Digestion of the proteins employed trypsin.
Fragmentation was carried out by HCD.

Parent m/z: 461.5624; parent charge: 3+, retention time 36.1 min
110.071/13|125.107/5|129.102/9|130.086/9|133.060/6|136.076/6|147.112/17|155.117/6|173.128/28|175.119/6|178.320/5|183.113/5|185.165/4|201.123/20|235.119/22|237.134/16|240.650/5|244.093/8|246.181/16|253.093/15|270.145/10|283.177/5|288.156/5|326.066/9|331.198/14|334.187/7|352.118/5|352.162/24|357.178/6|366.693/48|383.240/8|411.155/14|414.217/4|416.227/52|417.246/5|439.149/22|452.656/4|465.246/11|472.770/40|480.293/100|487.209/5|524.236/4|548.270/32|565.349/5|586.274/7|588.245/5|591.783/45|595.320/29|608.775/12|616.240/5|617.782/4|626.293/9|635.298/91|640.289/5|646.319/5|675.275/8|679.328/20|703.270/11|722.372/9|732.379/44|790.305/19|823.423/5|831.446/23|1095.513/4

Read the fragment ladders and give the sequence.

With a charge of 3+, the precursor at m/z 461.5624 amounts to 1381.665 Da as a neutral molecule.

Here is the y series, read from the C-terminus and starting from water plus a proton (19.018):
y1 147.112: +128.094 = K
y2 246.181: +99.069 = V
y3 383.240: +137.059 = H
y4 480.293: +97.053 = P
y5 595.320: +115.027 = D
y6 732.379: +137.059 = H
y7 831.446: +99.067 = V
Whole peptide (MH+) minus the last y ion: 551.23 = a stretch that the mass alone does not identify

From a start of one proton (1.007), the b ions read from the N-terminal end:
b2 201.123: +200.116 = a gap that could be L/I + S, or T + V
b3 288.156: +87.033 = S
b4 439.149: +150.993 = C(+47.98)

The complement of y 831.446 lies 113.08 from b 439.149: L/I

Sequence with mass gaps: [200.116]SC(+47.98)LVHDPHVK. Each L may be isoleucine.

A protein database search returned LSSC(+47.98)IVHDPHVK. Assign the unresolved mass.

200.116: LS, 200.116 by calculation
Peptide mass: 1381.666 Da (calculated).

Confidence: 90%
Identified fragments:
147.11 → y1
246.18 → y2
383.24 → y3
480.29 → y4
240.65 → y4 2+
595.32 → y5
732.38 → y6
366.69 → y6 2+
831.45 → y7
416.23 → y7 2+
472.77 → y8 2+
548.27 → y9 2+
591.78 → y10 2+
635.30 → y11 2+
201.12 → b2
288.16 → b3
439.15 → b4
129.10 → y1-H2O
130.09 → y1-NH3
626.29 → y11-H2O 2+
183.11 → b2-H2O
270.15 → b3-H2O
173.13 → a2
411.16 → a4
235.12 → int(PH)
237.13 → int(VH)
253.09 → int(HD)
326.07 → int(SSC(+47.98))
334.19 → int(PHV)
352.12 → int(SC(+47.98)I)
352.16 → int(VHD)
465.25 → int(IVHD)
110.07 → immonium H